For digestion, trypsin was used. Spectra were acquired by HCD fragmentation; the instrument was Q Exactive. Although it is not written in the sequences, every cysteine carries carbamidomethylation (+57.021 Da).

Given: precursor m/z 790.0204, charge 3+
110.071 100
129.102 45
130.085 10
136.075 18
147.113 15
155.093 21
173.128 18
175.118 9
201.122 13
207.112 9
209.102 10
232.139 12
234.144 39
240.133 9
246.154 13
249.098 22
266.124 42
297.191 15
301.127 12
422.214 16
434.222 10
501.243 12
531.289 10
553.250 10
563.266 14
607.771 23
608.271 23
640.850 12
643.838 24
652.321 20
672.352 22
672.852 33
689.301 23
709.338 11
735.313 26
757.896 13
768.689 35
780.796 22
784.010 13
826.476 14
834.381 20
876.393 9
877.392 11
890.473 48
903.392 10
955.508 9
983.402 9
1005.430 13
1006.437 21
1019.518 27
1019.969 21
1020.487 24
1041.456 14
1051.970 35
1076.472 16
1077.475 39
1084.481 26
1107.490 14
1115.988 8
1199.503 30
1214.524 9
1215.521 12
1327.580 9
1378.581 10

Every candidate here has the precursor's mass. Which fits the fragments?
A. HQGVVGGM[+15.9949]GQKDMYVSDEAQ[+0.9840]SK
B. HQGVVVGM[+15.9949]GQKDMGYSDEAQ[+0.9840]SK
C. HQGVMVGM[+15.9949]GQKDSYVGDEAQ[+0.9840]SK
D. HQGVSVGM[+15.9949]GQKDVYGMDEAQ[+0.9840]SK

It is C, HQGVMVGM[+15.9949]GQKDSYVGDEAQ[+0.9840]SK. Ion matches (b and y): 9 for A, 9 for B, 18 for C and 9 for D.

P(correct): 0.98
Explained peaks: 110.071: Imm-H, 129.102: y1-H2O, 130.085: y1-NH3, 136.075: Imm-Y, 147.113: y1, 209.102: y4-NH3^2, 234.144: y2, 249.098: b2-NH3, 266.124: b2, 422.214: b4, 434.222: y4, 553.250: b5, 563.266: y5, 652.321: b6, 709.338: b7, 735.313: y7, 768.689: prec-CH4SO^3, 784.010: prec-H2O^3, 834.381: y8, 903.392: b17^2, 1019.969: y20-CH4SO^2, 1041.456: b10, 1051.970: y20^2, 1084.481: y10, 1107.490: y21-NH3^2, 1115.988: y21^2, 1199.503: y11, 1327.580: y12